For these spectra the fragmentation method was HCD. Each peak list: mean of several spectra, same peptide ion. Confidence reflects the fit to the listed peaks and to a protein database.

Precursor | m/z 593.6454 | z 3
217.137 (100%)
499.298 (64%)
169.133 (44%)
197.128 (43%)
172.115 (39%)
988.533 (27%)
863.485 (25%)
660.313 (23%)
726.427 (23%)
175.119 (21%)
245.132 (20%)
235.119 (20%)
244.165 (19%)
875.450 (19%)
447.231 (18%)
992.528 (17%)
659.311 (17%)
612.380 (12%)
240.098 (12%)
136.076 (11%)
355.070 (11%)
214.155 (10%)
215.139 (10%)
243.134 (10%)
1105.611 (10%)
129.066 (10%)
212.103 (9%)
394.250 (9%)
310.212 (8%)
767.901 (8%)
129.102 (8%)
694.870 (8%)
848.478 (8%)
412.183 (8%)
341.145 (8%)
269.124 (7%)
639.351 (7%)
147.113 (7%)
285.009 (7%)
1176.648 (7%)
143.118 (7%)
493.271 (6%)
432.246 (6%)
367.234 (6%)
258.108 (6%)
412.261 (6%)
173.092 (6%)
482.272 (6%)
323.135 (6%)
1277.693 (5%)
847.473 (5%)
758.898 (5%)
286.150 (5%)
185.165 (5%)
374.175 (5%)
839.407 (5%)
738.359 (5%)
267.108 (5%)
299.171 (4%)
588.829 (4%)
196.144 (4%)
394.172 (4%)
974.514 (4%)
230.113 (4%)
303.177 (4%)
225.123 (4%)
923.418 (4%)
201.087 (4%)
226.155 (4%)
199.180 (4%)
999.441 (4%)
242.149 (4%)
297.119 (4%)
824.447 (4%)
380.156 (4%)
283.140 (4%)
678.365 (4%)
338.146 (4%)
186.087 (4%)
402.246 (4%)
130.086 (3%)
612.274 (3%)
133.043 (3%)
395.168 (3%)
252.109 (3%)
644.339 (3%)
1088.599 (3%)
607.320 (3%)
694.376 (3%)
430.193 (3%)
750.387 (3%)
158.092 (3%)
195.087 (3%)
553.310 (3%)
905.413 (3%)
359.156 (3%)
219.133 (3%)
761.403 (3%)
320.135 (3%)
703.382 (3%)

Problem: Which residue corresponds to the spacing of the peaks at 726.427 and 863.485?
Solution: Taking the difference yields 137.058, in agreement with histidine (H), residue mass 137.059.

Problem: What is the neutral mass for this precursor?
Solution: Take the m/z, subtract 1.00728, multiply what remains by 3, and you get 1777.914 Da.

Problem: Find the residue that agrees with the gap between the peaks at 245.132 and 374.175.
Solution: The gap comes to 129.043. The residue that fits is glutamate (E), residue mass 129.043.

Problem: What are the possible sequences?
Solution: MLEQTALEHNIPVQR
Reliability: firm
Runners-up: -

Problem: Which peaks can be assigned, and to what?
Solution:
  175.12 y1+
  303.18 y2+
  402.25 y3+
  499.30 y4+
  612.38 y5+
  726.43 y6+
  863.49 y7+
  432.25 y7++
  992.53 y8+
  1105.61 y9+
  553.31 y9++
  1176.65 y10+
  588.83 y10++
  1277.69 y11+
  639.35 y11++
  703.38 y12++
  767.90 y13++
  824.45 y14++
  245.13 b2+
  374.18 b3+
  158.09 y1-NH3+
  286.15 y2-NH3+
  482.27 y4-NH3+
  974.51 y8-H2O+
  694.38 y12-H2O++
  694.87 y12-NH3++
  758.90 y13-H2O++
  217.14 a2+
  310.21 internal IPV
  341.15 internal EQT-H2O
  359.16 internal EQT
  430.19 internal EQTA

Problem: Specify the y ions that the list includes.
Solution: y1, y2, y3, y4, y5, y6, y7, y8, y9, y10, y11, y12, y13 and y14.

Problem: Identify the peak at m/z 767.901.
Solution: Identity of m/z 767.901: y13++ - the last 13 residues (EQTALEHNIPVQR), charge 2+.

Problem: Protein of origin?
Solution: Putative aminopeptidase SgcX (sgcX, P39366), residues 282 to 296.